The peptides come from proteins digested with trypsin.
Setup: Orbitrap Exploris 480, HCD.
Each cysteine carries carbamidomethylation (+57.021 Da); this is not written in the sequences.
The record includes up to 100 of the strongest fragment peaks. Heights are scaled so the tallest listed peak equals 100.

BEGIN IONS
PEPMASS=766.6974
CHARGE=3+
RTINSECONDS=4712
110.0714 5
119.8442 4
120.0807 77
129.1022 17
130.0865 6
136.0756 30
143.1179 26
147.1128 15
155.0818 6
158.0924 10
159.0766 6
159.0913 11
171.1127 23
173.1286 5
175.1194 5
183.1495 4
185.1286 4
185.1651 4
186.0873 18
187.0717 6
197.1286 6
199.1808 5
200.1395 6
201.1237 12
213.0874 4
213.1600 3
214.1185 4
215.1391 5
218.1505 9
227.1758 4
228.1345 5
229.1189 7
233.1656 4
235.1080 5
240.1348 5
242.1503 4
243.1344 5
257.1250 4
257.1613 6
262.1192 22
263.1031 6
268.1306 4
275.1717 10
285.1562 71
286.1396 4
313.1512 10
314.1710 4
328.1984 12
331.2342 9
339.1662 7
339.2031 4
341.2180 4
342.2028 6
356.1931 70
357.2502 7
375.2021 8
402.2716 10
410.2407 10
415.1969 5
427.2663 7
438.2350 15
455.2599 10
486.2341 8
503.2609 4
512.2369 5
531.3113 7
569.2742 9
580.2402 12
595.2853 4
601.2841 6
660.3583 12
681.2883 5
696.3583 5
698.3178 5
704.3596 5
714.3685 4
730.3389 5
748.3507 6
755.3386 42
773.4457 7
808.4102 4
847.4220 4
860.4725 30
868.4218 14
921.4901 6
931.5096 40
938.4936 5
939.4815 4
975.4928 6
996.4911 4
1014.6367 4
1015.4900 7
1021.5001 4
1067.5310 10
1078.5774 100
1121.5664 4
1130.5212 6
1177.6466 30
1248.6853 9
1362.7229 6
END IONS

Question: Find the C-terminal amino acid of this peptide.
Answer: Residue: lysine (K).

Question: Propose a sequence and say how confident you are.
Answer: FNLLDTPGYFDFIGEMYGAK
How sure: 0.99

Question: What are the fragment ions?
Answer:
y1 147.11
y2 218.15
y3 275.17
y4 438.24
y5 569.27
y6 698.32
y7 755.34
y8 868.42
y9 1015.49
y10 1130.52
b2 262.12
b3 375.20
b6 704.36
b9 1021.50
y1-18 129.10
y1-17 130.09
y2-18 200.14
y2-17 201.12
y3-18 257.16
y6-17 681.29
int. NLL 341.22
int. LLD 342.20
int. PGYFD 580.24
imm F 120.08
imm Y 136.08
Another precursor seems to contribute: AVNAVFASIEEALAK (2+), giving b2 171.11, b3 285.16, y3 331.23, b4 356.19, y4 402.27, b5 455.26, y5 531.31, y6 660.36, y7 773.45, y8 860.47, y9 931.51, y10 1078.58, y11 1177.65, y12 1248.69, y13 1362.72